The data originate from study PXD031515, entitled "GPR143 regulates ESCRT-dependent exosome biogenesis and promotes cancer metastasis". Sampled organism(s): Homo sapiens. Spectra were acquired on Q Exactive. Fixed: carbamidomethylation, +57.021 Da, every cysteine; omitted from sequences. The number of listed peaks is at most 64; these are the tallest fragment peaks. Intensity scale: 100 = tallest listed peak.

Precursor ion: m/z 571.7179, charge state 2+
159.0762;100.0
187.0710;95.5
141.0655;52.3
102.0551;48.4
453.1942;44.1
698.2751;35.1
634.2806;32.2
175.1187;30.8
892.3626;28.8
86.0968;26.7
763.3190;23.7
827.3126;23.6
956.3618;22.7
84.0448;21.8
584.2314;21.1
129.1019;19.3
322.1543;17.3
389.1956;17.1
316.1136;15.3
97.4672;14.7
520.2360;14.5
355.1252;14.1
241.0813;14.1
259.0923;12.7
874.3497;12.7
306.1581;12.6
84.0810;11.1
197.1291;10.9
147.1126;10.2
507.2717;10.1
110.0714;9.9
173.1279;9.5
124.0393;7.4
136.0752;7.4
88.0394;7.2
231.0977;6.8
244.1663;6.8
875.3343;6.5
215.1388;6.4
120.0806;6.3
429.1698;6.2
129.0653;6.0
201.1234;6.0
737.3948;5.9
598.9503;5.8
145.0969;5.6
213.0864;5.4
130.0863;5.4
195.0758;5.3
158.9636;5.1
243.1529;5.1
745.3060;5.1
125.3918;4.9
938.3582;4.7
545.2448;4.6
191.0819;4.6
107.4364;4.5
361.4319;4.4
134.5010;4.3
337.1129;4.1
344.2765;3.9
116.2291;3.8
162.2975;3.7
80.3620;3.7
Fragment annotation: [(175.1187, "y1"), (322.1543, "y2"), (453.1942, "y3"), (584.2314, "y4"), (698.2751, "y5"), (827.3126, "y6"), (956.3618, "y7"), (187.0710, "b2"), (316.1136, "b3"), (389.1956, "y3-64"), (520.2360, "y4-64"), (634.2806, "y5-64"), (763.3190, "y6-64"), (892.3626, "y7-64"), (938.3582, "y7-18"), (159.0762, "a2"), (231.0977, "internal EE-28"), (241.0813, "internal EE-18"), (259.0923, "internal EE"), (84.0448, "E-18 immonium"), (102.0551, "E immonium")]
Proposed peptide: GEEENMMM[+15.9949]R, 60% or GEEENMM[+15.9949]MR, 35% or GEEENM[+15.9949]MMR, 5%
The peaks do not settle the modification site.
Source protein: Probable ATP-dependent RNA helicase DDX20 (DDX20, Q9UHI6); Residues: 416-424